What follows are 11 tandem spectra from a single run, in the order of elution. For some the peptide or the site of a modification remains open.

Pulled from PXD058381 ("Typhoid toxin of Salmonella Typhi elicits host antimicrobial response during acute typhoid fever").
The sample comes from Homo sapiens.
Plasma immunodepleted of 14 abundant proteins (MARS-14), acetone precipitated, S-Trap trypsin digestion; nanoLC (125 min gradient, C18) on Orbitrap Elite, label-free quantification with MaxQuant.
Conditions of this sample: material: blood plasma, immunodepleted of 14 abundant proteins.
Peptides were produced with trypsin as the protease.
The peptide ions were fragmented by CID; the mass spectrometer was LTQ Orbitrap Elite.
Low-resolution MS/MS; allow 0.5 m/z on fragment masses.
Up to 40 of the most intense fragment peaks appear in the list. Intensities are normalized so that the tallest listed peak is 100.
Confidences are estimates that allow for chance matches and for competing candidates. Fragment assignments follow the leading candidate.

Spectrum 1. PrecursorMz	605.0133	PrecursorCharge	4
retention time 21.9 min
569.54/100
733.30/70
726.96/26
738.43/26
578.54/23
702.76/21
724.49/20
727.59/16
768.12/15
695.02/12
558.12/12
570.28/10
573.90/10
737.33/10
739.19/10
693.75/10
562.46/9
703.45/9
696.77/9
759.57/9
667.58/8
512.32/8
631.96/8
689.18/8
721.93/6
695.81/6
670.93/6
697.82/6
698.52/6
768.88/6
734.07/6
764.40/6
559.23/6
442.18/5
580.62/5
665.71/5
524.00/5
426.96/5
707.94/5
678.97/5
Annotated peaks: 569.54: b12-H2O^2 or y17^3, 578.54: b12^2, 631.96: y11^2, 667.58: y12^2, 724.49: y14^2, 733.30: y21^3, 768.12: y15^2 or b7
Possible peptides: {"GM(diox)DSC(cam)KGDSGGAFAVQDPNDKTK": 0.75}

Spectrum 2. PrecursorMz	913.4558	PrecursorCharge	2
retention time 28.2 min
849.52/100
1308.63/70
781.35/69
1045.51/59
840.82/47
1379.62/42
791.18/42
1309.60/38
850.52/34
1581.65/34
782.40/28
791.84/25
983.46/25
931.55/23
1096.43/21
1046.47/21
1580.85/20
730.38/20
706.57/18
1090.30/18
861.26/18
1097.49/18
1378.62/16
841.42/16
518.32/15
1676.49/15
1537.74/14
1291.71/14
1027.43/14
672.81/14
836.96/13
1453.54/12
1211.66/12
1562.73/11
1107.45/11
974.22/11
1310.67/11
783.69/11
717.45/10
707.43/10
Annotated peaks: 518.32: b4, 730.38: b6, 781.35: y7, 782.40: y7 13C, 791.18: b14^2, 849.52: y15^2, 983.46: y9, 1027.43: b9-H2O, 1045.51: b9, 1046.47: b9 13C, 1096.43: y10, 1097.49: y10 13C, 1211.66: y11, 1308.63: y12, 1309.60: y12 13C, 1378.62: b12, 1537.74: y14, 1562.73: b14-H2O, 1580.85: b14
Possible peptides: {"KC(cam)TKPDLSN(deam)GYISDVK": 0.98}
PTMs: carbamidomethylation on C2 and deamidation on N9; Molecular formula: C78H128N20O28S; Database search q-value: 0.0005; Protein: Coagulation factor XIII B chain (F13B, P05160); Order not shown by the fragments: T3-K4, S8-N9, G10-I12, S13-D14, V15-K16

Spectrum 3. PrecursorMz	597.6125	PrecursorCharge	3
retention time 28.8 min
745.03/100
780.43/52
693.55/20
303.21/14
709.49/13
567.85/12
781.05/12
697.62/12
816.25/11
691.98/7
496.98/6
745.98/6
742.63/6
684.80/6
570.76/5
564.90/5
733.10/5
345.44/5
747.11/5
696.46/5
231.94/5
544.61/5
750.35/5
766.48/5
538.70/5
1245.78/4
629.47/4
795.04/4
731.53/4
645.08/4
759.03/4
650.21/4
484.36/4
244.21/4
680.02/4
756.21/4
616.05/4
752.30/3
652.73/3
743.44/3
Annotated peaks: 244.21: y2, 303.21: b3, 696.46: y12^2, 697.62: y6, 745.03: y13^2, 780.43: y14^2, 816.25: y15^2
Possible peptides: {"C(cam)AAPSFDC(cam)GKPQVEPK": 0.99}
PTMs: carbamidomethylation on C1 and carbamidomethylation on C8; Molecular formula: C76H119N21O25S2; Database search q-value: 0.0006; Protein: Plasminogen (PLG, P00747); Order not shown by the fragments: S5-K10, P11-E14, P15-K16

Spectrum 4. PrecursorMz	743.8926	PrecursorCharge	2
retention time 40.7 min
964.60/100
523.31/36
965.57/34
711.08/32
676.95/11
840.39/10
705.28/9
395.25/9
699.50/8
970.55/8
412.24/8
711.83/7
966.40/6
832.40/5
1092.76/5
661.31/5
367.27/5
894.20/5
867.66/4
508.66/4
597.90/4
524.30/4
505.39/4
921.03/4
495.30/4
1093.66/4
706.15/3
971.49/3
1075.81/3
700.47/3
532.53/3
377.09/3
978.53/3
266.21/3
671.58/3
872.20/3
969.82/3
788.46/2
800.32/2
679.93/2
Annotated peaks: 367.27: a3, 395.25: b3, 495.30: a4, 505.39: b4-H2O, 523.31: b4, 524.30: b4 13C, 699.50: y6, 788.46: b7, 867.66: y8, 964.60: y9, 965.57: y9 13C, 1092.76: y10, 1093.66: y10 13C
Possible peptides: {"(fo)-QTHQPPAPNSLIR": 0.35}

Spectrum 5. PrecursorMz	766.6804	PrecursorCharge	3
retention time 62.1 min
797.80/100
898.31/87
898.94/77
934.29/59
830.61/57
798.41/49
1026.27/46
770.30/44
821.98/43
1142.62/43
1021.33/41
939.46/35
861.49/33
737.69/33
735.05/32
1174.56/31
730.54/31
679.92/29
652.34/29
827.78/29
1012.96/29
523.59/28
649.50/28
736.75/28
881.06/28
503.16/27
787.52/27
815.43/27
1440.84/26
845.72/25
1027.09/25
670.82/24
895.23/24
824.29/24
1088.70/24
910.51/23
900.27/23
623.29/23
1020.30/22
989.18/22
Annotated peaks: 815.43: y13^2, 898.31: b15^2, 1026.27: b17^2
Possible peptides: {"THNSEVEEDDMDKHQQKAR with an M+1 precursor": 0.35}

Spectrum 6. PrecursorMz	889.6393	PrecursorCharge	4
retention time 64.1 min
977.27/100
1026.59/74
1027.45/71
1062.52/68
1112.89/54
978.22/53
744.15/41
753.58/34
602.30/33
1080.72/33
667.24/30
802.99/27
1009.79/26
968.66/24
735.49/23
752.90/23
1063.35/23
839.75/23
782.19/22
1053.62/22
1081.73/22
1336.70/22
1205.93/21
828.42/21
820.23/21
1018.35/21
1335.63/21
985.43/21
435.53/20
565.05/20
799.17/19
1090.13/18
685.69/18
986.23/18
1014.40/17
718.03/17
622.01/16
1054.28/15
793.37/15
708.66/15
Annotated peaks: 435.53: y9^2, 602.30: y6, 667.24: b11^2, 752.90: b13^2, 753.58: y15^2, 782.19: y16^2, 839.75: y17^2, 977.27: y19^2, 1014.40: b8-NH3 or b28^3, 1026.59: y20^2, 1080.72: y11, 1081.73: y11 13C, 1090.13: b20^2 or y31^3, 1112.89: y22^2, 1205.93: y24^2
Possible peptides: {"QC(cam)RPN(deam)GMWDGETAVC(cam)DN(deam)GAGHC(cam)PNPGISLGAVR": 0.70, "QC(cam)RPNGMWDGETAVC(cam)DN(deam)GAGHC(cam)PN(deam)PGISLGAVR": 0.05}

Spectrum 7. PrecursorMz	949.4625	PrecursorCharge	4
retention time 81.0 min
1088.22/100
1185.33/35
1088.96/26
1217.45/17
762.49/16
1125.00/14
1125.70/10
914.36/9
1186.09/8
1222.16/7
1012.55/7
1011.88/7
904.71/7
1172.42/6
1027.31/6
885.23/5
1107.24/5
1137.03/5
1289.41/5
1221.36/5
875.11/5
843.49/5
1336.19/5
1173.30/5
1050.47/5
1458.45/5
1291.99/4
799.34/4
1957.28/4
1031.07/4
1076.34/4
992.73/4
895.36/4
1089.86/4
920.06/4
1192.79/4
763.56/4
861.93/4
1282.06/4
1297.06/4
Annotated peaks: 762.49: y6, 763.56: y6 13C, 843.49: y7-H2O, 885.23: y16^2, 1088.22: y29^3, 1125.00: y30-NH3^3 or y30-H2O^3, 1185.33: y31^3, 1217.45: b11, 1289.41: y23^2
Possible peptides: {"AAVYQPQPHPQPPPYGHC(cam)VTDSGVVYSVGMQWLK with an M+1 precursor": 0.45}

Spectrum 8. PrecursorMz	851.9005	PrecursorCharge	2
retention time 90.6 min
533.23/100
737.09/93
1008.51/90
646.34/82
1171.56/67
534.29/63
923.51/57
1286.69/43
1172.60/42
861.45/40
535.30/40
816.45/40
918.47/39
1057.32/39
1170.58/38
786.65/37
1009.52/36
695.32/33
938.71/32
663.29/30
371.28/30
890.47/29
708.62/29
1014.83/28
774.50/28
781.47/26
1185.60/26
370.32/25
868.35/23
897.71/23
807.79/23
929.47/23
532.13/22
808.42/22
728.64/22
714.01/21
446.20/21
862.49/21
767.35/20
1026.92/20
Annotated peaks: 446.20: y4, 532.13: b4, 533.23: y5, 646.34: y6, 695.32: b5, 737.09: y12^2, 774.50: y7, 861.45: y8, 862.49: y8 13C, 929.47: b7, 1008.51: y9, 1009.52: y9 13C, 1057.32: b8, 1170.58: b9, 1171.56: y10, 1172.60: y10 13C, 1286.69: y11
Possible peptides: {"VMWDYFSQLSNNAK": 0.99}
PTMs: none; Molecular formula: C77H111N19O23S; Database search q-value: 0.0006; Protein: Apolipoprotein A-IV (APOA4, P06727); Order not shown by the fragments: V1-M2, N11-K14

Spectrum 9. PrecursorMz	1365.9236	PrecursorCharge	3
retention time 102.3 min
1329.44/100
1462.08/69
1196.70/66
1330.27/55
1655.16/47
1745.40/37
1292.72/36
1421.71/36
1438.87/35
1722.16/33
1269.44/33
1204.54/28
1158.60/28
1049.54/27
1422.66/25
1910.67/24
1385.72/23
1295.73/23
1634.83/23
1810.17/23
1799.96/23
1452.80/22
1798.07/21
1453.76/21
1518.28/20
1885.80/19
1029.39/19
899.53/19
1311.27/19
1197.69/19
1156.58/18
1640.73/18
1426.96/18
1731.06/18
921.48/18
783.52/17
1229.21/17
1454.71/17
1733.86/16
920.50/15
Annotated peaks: 783.52: y6, 899.53: y16^2, 920.50: y7, 1049.54: y8, 1156.58: b8-NH3, 1196.70: y9, 1197.69: y9 13C, 1292.72: b9-H2O, 1295.73: y10, 1329.44: y23^2, 1421.71: b10-NH3, 1422.66: b10-NH3 13C, 1438.87: b10, 1453.76: y12, 1454.71: y12 13C, 1462.08: y25^2, 1731.06: b28^2, 1733.86: b13-H2O, 1745.40: y29^2, 1798.07: y16, 1810.17: y30^2
Possible peptides: {"QYWEYQFQHQPSQ(deam)EEC(cam)EGSSLSAVFEHFAMMQR": 0.40, "QYWEYQFQHQPSQEEC(cam)EGSSLSAVFEHFAMMQR with an M+1 precursor": 0.20, "QYWEYQFQHQ(deam)PSQEEC(cam)EGSSLSAVFEHFAMMQR": 0.15}

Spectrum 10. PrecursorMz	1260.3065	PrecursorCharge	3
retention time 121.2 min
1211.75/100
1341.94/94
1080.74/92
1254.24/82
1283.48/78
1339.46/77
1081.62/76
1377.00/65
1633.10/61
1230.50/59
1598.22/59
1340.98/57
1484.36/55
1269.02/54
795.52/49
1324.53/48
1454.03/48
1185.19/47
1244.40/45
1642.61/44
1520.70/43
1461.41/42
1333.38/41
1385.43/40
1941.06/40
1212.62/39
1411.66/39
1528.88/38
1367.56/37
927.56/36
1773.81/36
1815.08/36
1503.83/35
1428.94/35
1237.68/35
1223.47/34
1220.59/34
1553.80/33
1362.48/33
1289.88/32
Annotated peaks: 1080.74: y9, 1081.62: y9 13C, 1185.19: b22^2, 1211.75: y10, 1212.62: y10 13C, 1220.59: b23^2, 1377.00: y25^2, 1773.81: b32^2
Possible peptides: {"(fo)-LDQIESVITATSANTQLVLETLAQMDDLQDFLSK": 0.30}

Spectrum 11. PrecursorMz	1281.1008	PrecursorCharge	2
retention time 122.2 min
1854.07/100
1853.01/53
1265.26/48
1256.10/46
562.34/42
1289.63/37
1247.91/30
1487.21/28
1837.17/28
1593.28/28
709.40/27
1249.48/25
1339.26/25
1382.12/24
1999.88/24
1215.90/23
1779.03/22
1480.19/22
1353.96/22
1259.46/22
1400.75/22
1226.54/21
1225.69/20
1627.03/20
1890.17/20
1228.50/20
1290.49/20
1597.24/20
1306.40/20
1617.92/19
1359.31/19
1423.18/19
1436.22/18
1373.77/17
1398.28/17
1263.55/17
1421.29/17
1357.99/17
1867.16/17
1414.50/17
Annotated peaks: 562.34: y5, 709.40: y6, 1226.54: y11, 1373.77: y12, 1627.03: b16, 1853.01: b18, 1999.88: b19
Possible peptides: {"NSLLGMEGAN(deam)SIFSGFLLFPDMEA": 0.40, "N(deam)SLLGMEGANSIFSGFLLFPDMEA": 0.30}